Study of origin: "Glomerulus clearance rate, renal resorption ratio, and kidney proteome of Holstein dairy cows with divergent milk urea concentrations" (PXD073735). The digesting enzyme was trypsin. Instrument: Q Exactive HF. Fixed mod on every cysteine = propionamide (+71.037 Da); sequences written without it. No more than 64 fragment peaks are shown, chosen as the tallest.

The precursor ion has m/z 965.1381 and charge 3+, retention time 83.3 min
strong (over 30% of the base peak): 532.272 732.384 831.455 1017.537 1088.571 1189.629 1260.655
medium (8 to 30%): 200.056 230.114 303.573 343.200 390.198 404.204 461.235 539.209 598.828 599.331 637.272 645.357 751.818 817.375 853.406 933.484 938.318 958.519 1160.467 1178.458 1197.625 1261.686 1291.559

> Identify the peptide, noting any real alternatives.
{"KM[Oxidation]QDQDEDATLTQLATAWVSLAAGGEK": "very high, 99%"}

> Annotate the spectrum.
y4+ at 390.198, y5+ at 461.235, y6+ at 532.272, y7+ at 645.357, y8+ at 732.384, y9+ at 831.455, y10+ at 1017.537, y11+ at 1088.571, y12+ at 1189.629, y13+ at 1260.655, b9++ at 539.209, b10+ at 1178.458, b11+ at 1291.559, b14++ at 817.375, b10-H2O+ at 1160.467, b11-H2O++ at 637.272, b13-H2O++ at 751.818, internal TQ at 230.114, internal LTQ at 343.200